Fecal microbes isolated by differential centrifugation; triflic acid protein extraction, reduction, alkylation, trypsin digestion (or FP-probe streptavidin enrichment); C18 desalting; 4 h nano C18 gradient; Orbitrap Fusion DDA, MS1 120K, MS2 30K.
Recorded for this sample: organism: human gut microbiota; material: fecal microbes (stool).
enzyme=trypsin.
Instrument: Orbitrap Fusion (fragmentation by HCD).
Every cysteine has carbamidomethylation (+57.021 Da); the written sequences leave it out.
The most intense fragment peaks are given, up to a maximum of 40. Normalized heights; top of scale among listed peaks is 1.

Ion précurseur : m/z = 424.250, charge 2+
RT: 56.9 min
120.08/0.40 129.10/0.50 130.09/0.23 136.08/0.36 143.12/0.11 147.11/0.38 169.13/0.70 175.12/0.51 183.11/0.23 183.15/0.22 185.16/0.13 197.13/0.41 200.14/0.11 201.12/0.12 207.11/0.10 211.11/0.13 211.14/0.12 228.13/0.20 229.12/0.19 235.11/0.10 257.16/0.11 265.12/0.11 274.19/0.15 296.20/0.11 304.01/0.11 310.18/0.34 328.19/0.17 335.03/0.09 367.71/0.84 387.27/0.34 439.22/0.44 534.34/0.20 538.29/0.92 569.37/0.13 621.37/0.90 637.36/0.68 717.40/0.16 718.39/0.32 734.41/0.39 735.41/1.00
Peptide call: no peptide assigned
Precursor neutral mass: 846.485 Da